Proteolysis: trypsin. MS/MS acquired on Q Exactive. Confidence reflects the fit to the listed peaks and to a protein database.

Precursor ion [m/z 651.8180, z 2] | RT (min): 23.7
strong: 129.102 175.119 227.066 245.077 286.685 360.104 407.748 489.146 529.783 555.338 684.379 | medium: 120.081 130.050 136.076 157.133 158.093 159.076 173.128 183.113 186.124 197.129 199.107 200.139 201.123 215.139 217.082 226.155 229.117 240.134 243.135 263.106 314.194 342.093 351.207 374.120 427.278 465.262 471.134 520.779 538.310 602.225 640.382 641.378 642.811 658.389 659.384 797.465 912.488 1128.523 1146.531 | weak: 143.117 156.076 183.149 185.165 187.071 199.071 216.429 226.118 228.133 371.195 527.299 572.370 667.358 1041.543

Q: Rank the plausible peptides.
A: [+42.0106]-SDEDLEQIRR
Probability: 99%

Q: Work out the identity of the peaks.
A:
- 407.748: y6²⁺
- 175.119: y1
- 529.783: y8²⁺
- 245.077: b2
- 227.066: b2-H2O
- 360.104: DED internal
- 684.379: y5-NH3
- 555.338: y4-NH3
- 489.146: b4
- 912.488: y7-NH3
- 465.262: y7²⁺
- 797.465: y6-NH3
- 201.123: DL-CO internal
- 427.278: y3-NH3
- 314.194: y2-NH3
- 374.120: b3
- 217.082: a2
- 642.811: prec-H2O²⁺
- 342.093: DED-H2O internal
- 215.139: LE-CO internal
- 471.134: b4-H2O
- 243.135: LE internal
- 130.050: b1
- 351.207: y5²⁺
- 520.779: y8-H2O²⁺
- 602.225: b5
- 1128.523: b9
- 229.117: DL internal
- 158.093: y1-NH3
- 371.195: LEQ internal

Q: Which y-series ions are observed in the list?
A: y1, y5, y6, y7 and y8.